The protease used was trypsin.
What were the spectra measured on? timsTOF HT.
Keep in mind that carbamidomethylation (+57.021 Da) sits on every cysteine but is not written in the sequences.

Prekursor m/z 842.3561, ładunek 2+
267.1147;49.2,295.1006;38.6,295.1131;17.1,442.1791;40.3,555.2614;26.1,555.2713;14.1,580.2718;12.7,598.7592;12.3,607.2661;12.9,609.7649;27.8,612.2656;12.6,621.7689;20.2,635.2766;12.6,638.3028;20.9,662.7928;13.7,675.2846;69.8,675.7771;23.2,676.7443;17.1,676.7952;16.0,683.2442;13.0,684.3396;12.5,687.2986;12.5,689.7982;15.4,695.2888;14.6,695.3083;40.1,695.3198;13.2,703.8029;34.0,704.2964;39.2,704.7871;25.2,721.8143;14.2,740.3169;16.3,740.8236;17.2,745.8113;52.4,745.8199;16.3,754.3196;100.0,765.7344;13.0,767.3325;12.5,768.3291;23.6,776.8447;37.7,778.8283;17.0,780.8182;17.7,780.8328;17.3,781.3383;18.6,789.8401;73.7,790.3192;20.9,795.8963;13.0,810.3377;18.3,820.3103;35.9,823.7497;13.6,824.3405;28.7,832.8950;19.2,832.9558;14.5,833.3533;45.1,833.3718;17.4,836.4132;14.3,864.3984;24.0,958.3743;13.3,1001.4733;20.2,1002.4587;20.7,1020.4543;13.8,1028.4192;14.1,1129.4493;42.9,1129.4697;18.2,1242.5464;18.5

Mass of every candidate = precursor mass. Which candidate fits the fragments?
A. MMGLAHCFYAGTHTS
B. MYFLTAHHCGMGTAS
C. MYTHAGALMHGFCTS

Select B (MYFLTAHHCGMGTAS). Matched b and y ions per candidate: 2 for A, 18 for B and 4 for C.

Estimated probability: 99%
Peak annotations:
754.3196  b13^2
789.8401  b14^2
675.2846  b11^2
267.1147  a2
833.3533  parent-18^2
1129.4493  y11
442.1791  b3
695.3083  y13^2
776.8447  y14^2
820.3103  y8
703.8029  b12^2
609.7649  b10^2
555.2614  b4
864.3984  b7
638.3028  b5-18
621.7689  y12^2
1001.4733  b8
781.3383  b14-18^2 iso1
1242.5464  y12
780.8328  b14-18^2
295.1131  b2
836.4132  a7
1028.4192  y10
683.2442  y7